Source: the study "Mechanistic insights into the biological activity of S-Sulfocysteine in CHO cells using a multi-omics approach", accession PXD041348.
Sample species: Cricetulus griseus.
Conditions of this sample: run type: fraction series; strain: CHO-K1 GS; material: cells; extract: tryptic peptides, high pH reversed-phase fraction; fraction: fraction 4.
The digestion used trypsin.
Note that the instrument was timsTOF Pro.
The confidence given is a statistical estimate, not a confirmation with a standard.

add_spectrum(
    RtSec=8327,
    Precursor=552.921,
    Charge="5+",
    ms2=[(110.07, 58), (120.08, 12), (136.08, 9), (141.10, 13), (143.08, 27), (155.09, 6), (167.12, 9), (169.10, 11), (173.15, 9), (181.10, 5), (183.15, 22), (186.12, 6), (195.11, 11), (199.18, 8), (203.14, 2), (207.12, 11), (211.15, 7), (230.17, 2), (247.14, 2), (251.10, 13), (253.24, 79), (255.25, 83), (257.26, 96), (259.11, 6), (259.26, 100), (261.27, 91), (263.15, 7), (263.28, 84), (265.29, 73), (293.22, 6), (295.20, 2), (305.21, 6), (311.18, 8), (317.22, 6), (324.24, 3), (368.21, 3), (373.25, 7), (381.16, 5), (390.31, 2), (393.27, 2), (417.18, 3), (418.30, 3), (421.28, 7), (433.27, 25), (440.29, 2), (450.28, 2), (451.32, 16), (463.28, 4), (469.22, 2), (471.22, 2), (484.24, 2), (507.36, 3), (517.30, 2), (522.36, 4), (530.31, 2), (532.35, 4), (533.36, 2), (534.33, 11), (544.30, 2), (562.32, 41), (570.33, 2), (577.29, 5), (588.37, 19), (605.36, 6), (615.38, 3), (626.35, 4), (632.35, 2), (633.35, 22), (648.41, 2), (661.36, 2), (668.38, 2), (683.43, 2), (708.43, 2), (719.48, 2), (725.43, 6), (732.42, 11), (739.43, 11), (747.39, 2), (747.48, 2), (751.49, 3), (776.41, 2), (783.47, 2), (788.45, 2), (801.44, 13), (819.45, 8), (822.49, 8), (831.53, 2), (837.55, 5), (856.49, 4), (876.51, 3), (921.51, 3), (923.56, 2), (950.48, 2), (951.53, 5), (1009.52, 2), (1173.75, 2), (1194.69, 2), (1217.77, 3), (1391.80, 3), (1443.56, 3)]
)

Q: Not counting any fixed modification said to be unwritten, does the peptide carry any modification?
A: Yes, the peptide carries a TMTpro tag on the N-terminus and a TMTpro tag on K19.

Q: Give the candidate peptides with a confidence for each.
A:
1) [+304.2071]-QEAVSMIPPLLLNVEPHHK[+304.2071]	very strong

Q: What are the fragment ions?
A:
mz,ion
110.07,imm H
305.21,cleaved tag
421.28,int IPPL
433.27,b1
451.32,y1
517.30,y6-NH3++
534.33,y11+++
544.30,b2-H2O
562.32,b2
588.37,y2
605.36,a3
633.35,b3
648.41,int PPLLLN
725.43,y3
732.42,b4
801.44,b5-H2O
819.45,b5
822.49,y4
950.48,b6
951.53,y5

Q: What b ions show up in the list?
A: b1, b2, b3, b4, b5 and b6.

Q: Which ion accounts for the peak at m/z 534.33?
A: At m/z 534.33: y11+++, corresponding to the last 11 residues (PLLLNVEPHHK), charge 3+.